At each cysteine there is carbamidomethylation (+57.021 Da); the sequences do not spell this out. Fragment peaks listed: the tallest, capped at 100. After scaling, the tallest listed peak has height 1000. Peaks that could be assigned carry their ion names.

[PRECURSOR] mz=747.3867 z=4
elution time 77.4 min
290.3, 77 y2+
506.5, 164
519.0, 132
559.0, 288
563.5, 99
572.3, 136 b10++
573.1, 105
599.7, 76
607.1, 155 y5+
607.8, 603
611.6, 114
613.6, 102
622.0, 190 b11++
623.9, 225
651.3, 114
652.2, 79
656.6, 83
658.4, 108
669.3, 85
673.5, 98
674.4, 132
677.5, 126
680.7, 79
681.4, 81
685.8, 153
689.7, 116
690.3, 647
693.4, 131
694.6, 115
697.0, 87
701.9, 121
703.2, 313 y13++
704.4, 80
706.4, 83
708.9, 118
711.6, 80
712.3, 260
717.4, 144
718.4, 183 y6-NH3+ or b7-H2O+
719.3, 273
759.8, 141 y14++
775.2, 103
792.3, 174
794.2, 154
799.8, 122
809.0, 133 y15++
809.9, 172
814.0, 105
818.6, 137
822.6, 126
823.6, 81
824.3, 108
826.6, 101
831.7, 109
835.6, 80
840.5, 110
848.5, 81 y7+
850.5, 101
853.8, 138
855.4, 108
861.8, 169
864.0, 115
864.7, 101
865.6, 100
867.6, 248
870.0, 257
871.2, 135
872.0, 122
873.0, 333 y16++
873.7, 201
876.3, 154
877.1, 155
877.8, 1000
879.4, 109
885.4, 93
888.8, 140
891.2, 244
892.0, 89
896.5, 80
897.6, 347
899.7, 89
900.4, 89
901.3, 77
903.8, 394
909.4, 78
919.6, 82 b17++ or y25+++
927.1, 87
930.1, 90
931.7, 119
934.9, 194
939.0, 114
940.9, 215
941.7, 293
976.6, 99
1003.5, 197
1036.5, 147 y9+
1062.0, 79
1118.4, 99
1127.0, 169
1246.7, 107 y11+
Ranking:
- DDMGVFARNHVKVLGTPISTLKTSEDR	90%
Modified residues: none; Calculated mass: 2985.5342 Da; Mass error: -5.5 ppm; Cleavages seen: 10 of 26; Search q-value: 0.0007; Observed mass: 2985.518 Da; Order taken from the database: D1-H10, G15-T16, P17-I18, S19-T20, L21-K22, T23-E25, D26-R27

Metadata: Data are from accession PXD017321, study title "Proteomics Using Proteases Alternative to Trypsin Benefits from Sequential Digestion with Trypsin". Source species: Schizosaccharomyces pombe OY26. Sample details: strain: oy26; material: whole cell lysate; extract: in-gel digest with AspN. The sample was digested using Asp-N. Acquired on LTQ Orbitrap Elite with CID. Low-resolution MS/MS; allow 0.5 m/z on fragment masses.